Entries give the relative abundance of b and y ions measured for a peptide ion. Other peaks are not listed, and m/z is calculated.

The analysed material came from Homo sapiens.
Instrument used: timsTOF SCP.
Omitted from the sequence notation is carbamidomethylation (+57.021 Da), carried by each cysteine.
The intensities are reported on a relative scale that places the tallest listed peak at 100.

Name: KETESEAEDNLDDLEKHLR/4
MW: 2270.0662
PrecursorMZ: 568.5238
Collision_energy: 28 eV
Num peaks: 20
258.145 66 b2
288.203 86 y2
398.245 58 y6^2
425.262 50 y3
455.759 84 y7^2
488.235 69 b4
510.212 46 b9^2
513.272 100 y8^2
553.357 37 y4
569.814 23 y9^2
575.267 85 b5
626.836 98 y10^2
682.399 42 y5
684.349 57 y11^2
704.310 68 b6
748.871 65 y12^2
775.347 48 b7
795.484 30 y6
910.510 21 y7
1025.537 8 y8

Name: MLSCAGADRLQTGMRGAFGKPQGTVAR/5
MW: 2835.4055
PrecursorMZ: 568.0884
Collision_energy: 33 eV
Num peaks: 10
245.132 18 b2
246.156 12 y2
332.164 15 b3
364.706 100 y7^2
503.294 47 y5
530.799 55 y10^2
631.352 59 y6
691.290 4 b7
728.405 39 y7
881.462 17 y17^2

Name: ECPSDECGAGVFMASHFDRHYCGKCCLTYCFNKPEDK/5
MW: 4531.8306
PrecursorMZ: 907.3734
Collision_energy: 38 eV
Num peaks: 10
262.140 94 y2
290.081 69 b2
391.182 74 y3
488.235 100 y4
589.192 65 b5
616.330 82 y5
730.373 32 y6
877.441 94 y7
931.915 97 y14^2
1037.472 43 y8